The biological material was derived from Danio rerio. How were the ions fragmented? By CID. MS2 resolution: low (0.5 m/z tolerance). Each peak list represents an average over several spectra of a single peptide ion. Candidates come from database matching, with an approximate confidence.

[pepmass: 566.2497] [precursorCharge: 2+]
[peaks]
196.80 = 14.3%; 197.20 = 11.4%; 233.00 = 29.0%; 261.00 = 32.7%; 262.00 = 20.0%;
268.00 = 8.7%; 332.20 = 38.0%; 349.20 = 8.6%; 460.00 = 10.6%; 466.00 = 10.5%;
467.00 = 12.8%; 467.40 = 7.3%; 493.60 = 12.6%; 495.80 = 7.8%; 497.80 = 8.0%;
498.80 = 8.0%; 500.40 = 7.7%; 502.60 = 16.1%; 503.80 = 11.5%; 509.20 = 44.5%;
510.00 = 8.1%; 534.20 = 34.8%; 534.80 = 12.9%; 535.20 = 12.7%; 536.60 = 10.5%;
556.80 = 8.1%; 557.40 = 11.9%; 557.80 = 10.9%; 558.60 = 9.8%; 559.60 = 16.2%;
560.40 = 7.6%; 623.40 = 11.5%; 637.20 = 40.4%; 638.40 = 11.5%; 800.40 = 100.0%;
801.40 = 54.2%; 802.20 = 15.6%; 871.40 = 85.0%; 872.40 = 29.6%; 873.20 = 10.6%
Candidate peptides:
1. M(ox)LAYQC(cam)SSR: 99%
Calculated mass: 1130.4849 Da; Share of listed intensity explained: 60%
Peaks accounted for: 349.20: y3, 509.20: y4, 637.20: y5, 800.40: y6, 871.40: y7, 261.00: b2, 332.20: b3, 623.40: b5, 233.00: a2, 467.40: a4, 557.40: p-H2O^2, 801.40: y6 M+1, 872.40: y7 M+1